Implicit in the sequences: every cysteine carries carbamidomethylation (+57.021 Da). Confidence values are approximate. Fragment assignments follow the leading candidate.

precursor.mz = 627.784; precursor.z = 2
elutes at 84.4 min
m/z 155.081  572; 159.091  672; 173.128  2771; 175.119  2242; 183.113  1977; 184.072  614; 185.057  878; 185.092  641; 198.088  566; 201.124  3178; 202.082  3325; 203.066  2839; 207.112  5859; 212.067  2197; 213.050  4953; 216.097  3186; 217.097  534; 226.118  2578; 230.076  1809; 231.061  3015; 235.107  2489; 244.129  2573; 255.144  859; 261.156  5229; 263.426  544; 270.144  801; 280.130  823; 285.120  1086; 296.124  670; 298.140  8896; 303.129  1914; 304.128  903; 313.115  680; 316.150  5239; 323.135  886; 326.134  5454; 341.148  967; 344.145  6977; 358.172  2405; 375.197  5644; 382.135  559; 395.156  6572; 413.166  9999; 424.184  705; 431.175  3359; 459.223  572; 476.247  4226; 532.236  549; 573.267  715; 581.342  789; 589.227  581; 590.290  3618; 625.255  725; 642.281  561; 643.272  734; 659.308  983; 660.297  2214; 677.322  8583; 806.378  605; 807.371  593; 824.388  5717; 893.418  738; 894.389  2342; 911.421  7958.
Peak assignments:
- int. SL-CO, 173.128
- int. SL-H2O, 183.113
- int. SN-H2O, 184.072
- int. NT-H2O, 198.088
- int. SL, 201.124
- int. SN, 202.082
- a2, 203.066
- int. SF-CO, 207.112
- b2-H2O, 213.050
- int. NT, 216.097
- int. SF-H2O, 217.097
- b2, 231.061
- int. SF, 235.107
- y2-NH3, 244.129
- y2, 261.156
- int. SNT-H2O, 285.120
- int. SNT, 303.129
- a3, 316.150
- b3-H2O, 326.134
- b3, 344.145
- y3-NH3, 358.172
- y3, 375.197
- b4-H2O, 413.166
- b4, 431.175
- y4-NH3, 459.223
- y4, 476.247
- y5-NH3, 573.267
- y5, 590.290
- y6-H2O, 659.308
- y6-NH3, 660.297
- y6, 677.322
- y7-H2O, 806.378
- y7-NH3, 807.371
- y7, 824.388
- y8-H2O, 893.418
- y8-NH3, 894.389
- y8, 911.421
Ranking:
- [+27.9949]-DSLSFSNTNNK (90%)
Chemical formula: C51H79N15O22 | Monoisotopic mass: 1253.5524 Da | Bond coverage: 8 of 10 | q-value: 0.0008 | Measured neutral mass: 1253.553 Da

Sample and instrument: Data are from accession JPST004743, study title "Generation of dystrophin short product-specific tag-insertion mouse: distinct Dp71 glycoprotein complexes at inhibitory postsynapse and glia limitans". Species: Mus musculus. Cleavage enzyme: trypsin. Precursors were fragmented using HCD; instrument: Q Exactive.